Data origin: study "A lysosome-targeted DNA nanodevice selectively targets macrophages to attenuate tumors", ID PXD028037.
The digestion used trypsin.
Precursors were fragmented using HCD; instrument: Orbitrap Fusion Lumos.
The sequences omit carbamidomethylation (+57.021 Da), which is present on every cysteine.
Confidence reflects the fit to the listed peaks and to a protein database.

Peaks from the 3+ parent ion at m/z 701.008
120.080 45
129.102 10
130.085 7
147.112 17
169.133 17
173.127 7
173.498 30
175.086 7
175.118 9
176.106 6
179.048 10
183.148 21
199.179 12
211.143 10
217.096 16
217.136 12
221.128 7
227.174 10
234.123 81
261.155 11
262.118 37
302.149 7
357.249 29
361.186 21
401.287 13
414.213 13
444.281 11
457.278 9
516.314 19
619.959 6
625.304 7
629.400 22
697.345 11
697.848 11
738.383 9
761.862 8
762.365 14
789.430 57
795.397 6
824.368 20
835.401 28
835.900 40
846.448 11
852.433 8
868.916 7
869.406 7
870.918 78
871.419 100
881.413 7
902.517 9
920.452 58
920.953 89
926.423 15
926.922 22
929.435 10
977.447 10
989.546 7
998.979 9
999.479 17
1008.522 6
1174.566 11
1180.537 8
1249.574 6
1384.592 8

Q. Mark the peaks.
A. 871.419: y(14)++ iso1, 920.953: y(15)++ iso1, 234.123: a(2)+, 870.918: y(14)++, 920.452: y(15)++, 120.080: Imm-F, 835.900: y(13)++ iso1, 262.118: b(2)+, 357.249: y(3)+, 835.401: y(13)++, 361.186: b(3)+, 147.112: y(1)+, 762.365: y(12)++ iso1, 414.213: b(4)-H2O+, 697.848: y(11)++ iso1, 697.345: y(11)++, 444.281: y(4)+, 129.102: y(1)-H2O+, 761.862: y(12)++, 130.085: y(1)-NH3+

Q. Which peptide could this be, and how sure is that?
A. NFVAFEVCREEEFSPLK
Est. probability: 99%
Alternatives: n/a

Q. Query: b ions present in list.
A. b2 and b3.

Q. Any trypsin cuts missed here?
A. 1 altogether: after R9.

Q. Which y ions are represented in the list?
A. y1, y3, y4, y11, y12, y13, y14 and y15.

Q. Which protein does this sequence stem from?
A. UDP-N-acetylhexosamine pyrophosphorylase-like protein 1 (Uap1l1, Q3TW96), residues 394 to 410.